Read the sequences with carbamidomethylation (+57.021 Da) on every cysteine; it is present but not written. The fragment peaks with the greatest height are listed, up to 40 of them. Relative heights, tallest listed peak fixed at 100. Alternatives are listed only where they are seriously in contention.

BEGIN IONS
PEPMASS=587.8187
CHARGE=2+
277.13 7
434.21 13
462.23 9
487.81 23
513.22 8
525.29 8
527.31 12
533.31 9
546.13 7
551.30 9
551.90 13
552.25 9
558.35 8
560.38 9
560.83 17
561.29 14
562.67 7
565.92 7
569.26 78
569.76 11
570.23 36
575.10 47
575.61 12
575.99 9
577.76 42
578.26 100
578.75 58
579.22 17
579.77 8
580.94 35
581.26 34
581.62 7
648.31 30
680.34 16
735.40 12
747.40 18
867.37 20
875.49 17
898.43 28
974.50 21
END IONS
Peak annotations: 462.23 = y4, 561.29 = y5, 648.31 = y6, 747.40 = y7, 875.49 = y8, 974.50 = y9, 487.81 = y9^2+, 527.31 = b5, 578.75 = p-18^2+
Proposed sequence: SIVQVSVEEGK
Reliability: 99%
Molecular formula: C50H87N13O19 | Calculated mass: 1173.6241 Da | Error: -1.1 ppm | Share of listed intensity explained: 24% | Cleavages seen: 6 of 10 | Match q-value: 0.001 | Neutral mass: 1173.623 Da | Order taken from the database: S1-I2, E8-K11

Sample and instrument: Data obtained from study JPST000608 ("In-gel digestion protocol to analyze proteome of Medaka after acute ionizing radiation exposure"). The peptides come from proteins digested with trypsin. Fragments were measured at unit resolution, so match them within 0.5 m/z.